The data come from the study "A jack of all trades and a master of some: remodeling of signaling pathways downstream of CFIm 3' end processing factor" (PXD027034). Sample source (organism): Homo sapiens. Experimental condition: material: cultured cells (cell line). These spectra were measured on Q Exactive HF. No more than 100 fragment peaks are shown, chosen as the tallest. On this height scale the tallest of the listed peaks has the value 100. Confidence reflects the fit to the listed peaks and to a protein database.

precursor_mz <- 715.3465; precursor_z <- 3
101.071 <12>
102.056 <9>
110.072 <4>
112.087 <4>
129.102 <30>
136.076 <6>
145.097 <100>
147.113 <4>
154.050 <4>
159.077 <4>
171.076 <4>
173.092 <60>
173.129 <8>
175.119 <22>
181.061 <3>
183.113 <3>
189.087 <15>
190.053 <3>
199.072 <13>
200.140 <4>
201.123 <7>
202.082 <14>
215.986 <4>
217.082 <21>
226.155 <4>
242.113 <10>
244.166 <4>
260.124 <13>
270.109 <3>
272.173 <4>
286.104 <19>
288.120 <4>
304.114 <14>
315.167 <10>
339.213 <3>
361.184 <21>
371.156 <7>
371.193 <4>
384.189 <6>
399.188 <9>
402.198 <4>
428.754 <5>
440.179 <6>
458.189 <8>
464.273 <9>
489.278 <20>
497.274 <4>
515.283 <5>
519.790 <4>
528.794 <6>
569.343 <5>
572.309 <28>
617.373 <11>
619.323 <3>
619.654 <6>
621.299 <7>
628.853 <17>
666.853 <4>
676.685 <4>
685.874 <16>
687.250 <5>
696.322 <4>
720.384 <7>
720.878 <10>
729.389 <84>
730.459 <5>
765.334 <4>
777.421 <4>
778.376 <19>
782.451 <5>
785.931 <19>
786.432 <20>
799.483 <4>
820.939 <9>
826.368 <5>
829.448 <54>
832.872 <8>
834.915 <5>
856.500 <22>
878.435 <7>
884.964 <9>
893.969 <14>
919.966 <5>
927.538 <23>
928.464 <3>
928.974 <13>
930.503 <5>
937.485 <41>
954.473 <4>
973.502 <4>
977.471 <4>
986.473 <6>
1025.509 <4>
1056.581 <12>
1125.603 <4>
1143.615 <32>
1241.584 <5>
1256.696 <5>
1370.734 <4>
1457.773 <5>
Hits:
1. TASESISNLSEAGS[+79.9663]IKKGER (confidence 99%)
Precursor error: +0.9 ppm; Bonds covered: 13 of 19; Residues whose order the peaks leave open: T1-A2, S7-L9, S10-E11, G13-S14, G18-E19
Labelled peaks: 102.056 is imm. E | 112.087 is imm. R-17 | 145.097 is a2 | 159.077 is AS internal | 173.092 is b2 | 173.129 is SI-28 internal | 175.119 is y1 | 183.113 is SI-18 internal | 189.087 is SE-28 internal | 199.072 is SE-18 internal | 201.123 is SI internal | 202.082 is SN internal | 217.082 is SE internal | 242.113 is b3-18 | 260.124 is b3 | 270.109 is ASE-18 internal | 286.104 is SES-18 internal | 288.120 is ASE internal | 304.114 is SES internal | 315.167 is ISN internal | 361.184 is y3 | 371.156 is b4-18 | 402.198 is SISN internal | 428.754 is y8-98^2 | 458.189 is b5-18 | 464.273 is y9-98^2 | 489.278 is y4 | 528.794 is y10-98^2 | 572.309 is y11-98^2 | 617.373 is y5 | 621.299 is y11^2 | 628.853 is y12-98^2 | 685.874 is y13-98^2 | 729.389 is y14-98^2 | 730.459 is y6 | 778.376 is y14^2 | 785.931 is y15-98^2 | 786.432 is y15-98^2 isotope | 799.483 is y7-98 | 829.448 is y16-98^2 | 834.915 is y15^2 | 856.500 is y8-98 | 878.435 is y16^2 | 893.969 is y17-98^2 | 927.538 is y9-98 | 954.473 is y8 | 977.471 is y18-18^2 | 986.473 is y18^2 | 1025.509 is y9 | 1056.581 is y10-98 | 1143.615 is y11-98 | 1241.584 is y11 | 1256.696 is y12-98 | 1370.734 is y13-98 | 1457.773 is y14-98